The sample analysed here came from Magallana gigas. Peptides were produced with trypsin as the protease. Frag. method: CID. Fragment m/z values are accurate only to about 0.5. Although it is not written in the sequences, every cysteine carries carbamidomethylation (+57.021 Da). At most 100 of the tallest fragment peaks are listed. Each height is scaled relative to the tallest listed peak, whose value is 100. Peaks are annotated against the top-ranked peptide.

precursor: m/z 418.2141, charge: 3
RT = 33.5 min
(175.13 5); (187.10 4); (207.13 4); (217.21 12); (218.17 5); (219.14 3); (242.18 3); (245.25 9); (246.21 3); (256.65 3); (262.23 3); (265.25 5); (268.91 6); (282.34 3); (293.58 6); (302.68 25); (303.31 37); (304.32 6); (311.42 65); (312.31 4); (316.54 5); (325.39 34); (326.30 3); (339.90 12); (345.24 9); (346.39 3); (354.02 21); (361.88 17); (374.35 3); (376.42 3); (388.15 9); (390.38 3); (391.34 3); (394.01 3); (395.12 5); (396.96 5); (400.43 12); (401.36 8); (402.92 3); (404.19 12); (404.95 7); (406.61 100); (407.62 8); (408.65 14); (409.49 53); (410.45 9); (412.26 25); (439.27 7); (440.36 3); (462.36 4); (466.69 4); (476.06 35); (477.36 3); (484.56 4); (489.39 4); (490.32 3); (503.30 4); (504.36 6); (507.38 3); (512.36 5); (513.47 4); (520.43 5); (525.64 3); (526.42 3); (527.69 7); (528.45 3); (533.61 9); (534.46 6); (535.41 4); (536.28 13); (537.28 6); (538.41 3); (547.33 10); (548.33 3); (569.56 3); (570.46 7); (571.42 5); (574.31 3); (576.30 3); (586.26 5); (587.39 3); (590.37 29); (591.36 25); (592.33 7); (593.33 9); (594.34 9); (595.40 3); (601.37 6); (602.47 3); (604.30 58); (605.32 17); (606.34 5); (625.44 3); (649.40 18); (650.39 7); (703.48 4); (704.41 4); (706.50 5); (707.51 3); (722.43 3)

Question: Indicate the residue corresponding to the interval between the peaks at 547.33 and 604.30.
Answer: The spacing comes out at 56.97. That corresponds to glycine (G), residue mass 57.02.

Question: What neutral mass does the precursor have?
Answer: It is 1251.620 Da, since (m/z − 1.00728) × 3 gives that value.

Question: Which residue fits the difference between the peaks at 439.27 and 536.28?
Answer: Here the gap is 97.01, a match for proline (P) with its residue mass of 97.05.

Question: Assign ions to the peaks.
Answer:
- y1, 175.13
- y2, 303.31
- y4, 547.33
- y5, 604.30
- y5^2+, 302.68
- b4, 439.27
- b5, 536.28
- b6, 649.40
- b6^2+, 325.39
- b7, 706.50
- b7^2+, 354.02
- b9^2+, 476.06
- b8-H2O^2+, 409.49
- prec-H2O^3+, 412.26
- y4 isotope, 548.33
- y5 isotope, 605.32
- b6 isotope, 650.39

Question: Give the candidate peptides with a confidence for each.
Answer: {"STHIPIGEDQR": "probable, 95%"}

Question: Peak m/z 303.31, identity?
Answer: m/z 303.31 is due to y2, that is, the last 2 residues (QR), charge 1+.

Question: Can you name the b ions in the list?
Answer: b4, b5, b6, b7 and b9.

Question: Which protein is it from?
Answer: Tryptophan--tRNA ligase, mitochondrial (A0A8W8JIA4), residues 177 to 187 (other genes whose proteins hold it: 4).